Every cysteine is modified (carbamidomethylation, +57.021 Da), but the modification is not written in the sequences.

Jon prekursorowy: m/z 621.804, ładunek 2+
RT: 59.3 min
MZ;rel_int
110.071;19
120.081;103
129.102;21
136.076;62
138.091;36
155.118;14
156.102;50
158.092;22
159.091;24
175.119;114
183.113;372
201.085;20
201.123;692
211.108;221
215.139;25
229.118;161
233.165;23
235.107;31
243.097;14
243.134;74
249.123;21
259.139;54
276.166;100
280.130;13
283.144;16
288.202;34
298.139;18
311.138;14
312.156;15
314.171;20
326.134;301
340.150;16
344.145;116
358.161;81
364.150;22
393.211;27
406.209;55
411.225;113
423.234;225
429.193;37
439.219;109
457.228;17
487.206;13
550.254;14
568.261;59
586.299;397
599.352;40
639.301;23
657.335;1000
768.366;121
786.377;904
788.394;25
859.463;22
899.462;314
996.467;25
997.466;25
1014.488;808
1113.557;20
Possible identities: {"EVDLEAYFTR": "very high"}
Modifications: none
Molecular formula: C56H83N13O19
Share of listed intensity explained: 87%
Cleavages seen: 9 of 9
Source protein: Tubulointerstitial nephritis antigen (TINAG, Q9UJW2)
Taxon: Homo sapiens
Precursor neutral mass: 1241.593 Da
Order not fixed by the main ion series: none
Explained peaks:
* 657.34 = y5
* 786.38 = y6
* 1014.49 = y8
* 201.12 = a2
* 586.30 = y4
* 899.46 = y7
* 326.13 = b3-H2O
* 423.23 = y3
* 211.11 = b2-H2O
* 229.12 = b2
* 768.37 = y6-H2O
* 344.15 = b3
* 175.12 = y1
* 439.22 = b4-H2O
* 120.08 = immonium F
* 276.17 = y2
* 358.16 = internal DLE
* 243.13 = internal LE
* 136.08 = immonium Y
* 568.26 = b5-H2O
* 406.21 = y3-NH3
* 259.14 = y2-NH3
* 235.11 = internal AY
* 997.47 = y8-NH3
* 215.14 = internal LE-CO
* 639.30 = b6-H2O
* 364.15 = internal EAY
* 158.09 = y1-NH3
* 249.12 = internal FT
* 201.09 = internal EA
* 1113.56 = y9
* 314.17 = internal LEA
* 457.23 = b4
* 283.14 = internal YF-CO
* 340.15 = internal DLE-H2O
* 311.14 = internal YF

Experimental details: Source species: Homo sapiens. Enzyme used for proteolysis: trypsin. MS2 fragmentation method: HCD.